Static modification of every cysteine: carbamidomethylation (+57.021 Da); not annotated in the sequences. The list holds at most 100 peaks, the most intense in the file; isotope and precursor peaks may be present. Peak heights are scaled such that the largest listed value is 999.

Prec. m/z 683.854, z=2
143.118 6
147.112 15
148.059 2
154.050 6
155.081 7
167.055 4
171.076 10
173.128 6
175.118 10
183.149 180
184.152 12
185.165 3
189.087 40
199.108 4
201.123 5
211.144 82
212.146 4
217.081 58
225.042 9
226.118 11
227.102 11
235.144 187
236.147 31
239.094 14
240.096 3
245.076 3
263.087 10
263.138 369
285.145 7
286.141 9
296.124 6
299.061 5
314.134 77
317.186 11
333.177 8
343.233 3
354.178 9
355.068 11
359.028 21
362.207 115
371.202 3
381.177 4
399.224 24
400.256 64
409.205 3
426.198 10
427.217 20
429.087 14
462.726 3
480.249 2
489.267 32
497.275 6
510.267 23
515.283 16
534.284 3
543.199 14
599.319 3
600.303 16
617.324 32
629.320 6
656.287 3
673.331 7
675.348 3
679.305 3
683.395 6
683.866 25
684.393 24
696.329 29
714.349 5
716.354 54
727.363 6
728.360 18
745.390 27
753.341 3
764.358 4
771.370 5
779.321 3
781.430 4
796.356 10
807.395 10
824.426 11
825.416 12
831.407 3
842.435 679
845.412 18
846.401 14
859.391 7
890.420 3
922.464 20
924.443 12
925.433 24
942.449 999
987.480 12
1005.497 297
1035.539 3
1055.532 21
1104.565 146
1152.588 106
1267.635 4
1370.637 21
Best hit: VYVYPQQK[Formyl]GEK
Estimated probability: 90%
Matched intensity: 48%
Backbone bonds with an ion: 8 of 10
Precursor neutral mass: 1365.693 Da
Residues whose order the peaks leave open: P5-Q6, G9-E10
Ion assignments:
842.435 y7
263.138 b2
1005.497 y8
235.144 a2
1104.565 y9
362.207 b3
617.324 y5
489.267 y4
236.147 a2+i
696.329 PQQK[Formyl]GE internal
510.267 PQQK[Formyl] internal
728.360 y6-NH3
600.303 y5-NH3
147.112 y1
825.416 y7-NH3
987.480 y8-H2O
226.118 PQ internal
824.426 y7-H2O
426.198 YVY internal
354.178 PQQ internal
333.177 y3
1267.635 y10
599.319 y5-H2O

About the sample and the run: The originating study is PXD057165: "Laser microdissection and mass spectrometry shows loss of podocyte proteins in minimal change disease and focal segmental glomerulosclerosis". The analysed material came from Homo sapiens. Conditions of this sample: material: kidney glomeruli (laser-microdissected, FFPE biopsy); clinical group: membranous nephropathy. The sample was digested using trypsin. Spectra were acquired on Q Exactive.